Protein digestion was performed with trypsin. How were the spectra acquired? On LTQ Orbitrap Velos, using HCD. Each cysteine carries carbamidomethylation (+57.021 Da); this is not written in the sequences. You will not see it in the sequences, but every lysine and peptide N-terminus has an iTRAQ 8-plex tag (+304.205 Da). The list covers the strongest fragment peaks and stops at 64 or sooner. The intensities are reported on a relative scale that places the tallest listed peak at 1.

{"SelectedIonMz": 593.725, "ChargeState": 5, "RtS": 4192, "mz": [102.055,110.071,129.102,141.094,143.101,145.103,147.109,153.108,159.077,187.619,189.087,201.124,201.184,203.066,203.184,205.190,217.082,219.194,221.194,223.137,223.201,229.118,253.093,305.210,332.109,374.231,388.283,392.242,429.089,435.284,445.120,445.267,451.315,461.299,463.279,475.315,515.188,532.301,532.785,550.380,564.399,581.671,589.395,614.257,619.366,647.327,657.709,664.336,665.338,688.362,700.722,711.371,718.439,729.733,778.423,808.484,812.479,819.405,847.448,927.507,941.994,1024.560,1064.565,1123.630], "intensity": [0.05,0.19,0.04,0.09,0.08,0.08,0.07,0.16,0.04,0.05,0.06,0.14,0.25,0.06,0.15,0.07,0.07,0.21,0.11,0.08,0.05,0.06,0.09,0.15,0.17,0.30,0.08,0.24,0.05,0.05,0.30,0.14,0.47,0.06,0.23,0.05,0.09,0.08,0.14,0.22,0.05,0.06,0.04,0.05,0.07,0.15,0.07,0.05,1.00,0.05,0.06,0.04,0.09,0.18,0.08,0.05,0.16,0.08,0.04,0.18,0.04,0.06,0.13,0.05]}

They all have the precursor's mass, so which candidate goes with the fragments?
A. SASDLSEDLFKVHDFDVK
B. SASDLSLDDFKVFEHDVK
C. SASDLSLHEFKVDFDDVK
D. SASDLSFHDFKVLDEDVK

Answer: A
b and y ions matched in the spectrum: 15 for A, 8 for B, 9 for C and 8 for D.

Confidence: almost certain, 99%
Assigned peaks: Imm-E = 102.06, Imm-H = 110.07, internal AS = 159.08, internal SE-CO = 189.09, internal LS = 201.12, internal SD = 203.07, internal SE = 217.08, internal DL = 229.12, internal HD = 253.09, intact tag = 305.21, internal SED = 332.11, b1 = 392.24, a2 = 435.28, b2-H2O = 445.27, y1 = 451.32, b2 = 463.28, internal HDFD = 515.19, b3-H2O = 532.30, y6++ = 532.79, y2 = 550.38, y9+++ = 581.67, y10+++ = 619.37, b4-H2O = 647.33, y11+++ = 657.71, b4 = 665.34, y12+++ = 700.72, y13+++ = 729.73, b5 = 778.42, internal DLFK = 808.48, y4 = 812.48, b6-H2O = 847.45, y5 = 927.51, y6 = 1064.57